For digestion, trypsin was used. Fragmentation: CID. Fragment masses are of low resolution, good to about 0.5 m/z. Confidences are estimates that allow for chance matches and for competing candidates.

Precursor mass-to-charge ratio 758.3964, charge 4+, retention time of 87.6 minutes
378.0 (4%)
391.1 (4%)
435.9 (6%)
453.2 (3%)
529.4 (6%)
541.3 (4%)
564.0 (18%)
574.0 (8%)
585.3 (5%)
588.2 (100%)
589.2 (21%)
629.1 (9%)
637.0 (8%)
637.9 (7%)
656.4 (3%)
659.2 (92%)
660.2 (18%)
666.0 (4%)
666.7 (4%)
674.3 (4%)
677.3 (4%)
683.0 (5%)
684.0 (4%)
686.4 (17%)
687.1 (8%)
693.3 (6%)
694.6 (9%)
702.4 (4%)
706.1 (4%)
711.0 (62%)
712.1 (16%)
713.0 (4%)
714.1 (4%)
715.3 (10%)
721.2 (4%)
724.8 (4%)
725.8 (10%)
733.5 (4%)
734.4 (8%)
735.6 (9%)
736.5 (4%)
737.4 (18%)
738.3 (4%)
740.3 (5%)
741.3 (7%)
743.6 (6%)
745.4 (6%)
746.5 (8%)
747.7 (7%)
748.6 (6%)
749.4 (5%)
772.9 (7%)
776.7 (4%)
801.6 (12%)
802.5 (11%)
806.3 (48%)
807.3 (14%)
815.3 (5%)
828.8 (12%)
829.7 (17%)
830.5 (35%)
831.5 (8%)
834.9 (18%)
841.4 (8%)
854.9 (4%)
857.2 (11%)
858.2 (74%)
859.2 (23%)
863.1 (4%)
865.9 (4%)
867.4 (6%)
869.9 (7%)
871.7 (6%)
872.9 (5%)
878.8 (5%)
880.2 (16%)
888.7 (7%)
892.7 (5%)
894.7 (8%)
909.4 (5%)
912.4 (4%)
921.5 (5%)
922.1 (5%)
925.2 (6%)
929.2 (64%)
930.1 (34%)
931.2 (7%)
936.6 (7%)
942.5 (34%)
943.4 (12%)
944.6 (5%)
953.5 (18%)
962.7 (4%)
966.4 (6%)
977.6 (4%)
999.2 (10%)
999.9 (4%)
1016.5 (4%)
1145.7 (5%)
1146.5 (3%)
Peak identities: 674.3 y6, 694.6 y12(2+), 830.5 y16(2+), 880.2 y17(2+), 834.9 y24(3+), 741.3 b7, 715.3 b14(2+), 734.4 b15-H2O(2+)
Possible peptides: {"ELASQPDVDGFLVGGASLKPEFVDIIN[+0.9840]AK": 0.65, "something else": 0.35}
Neutral mass: 3029.556 Da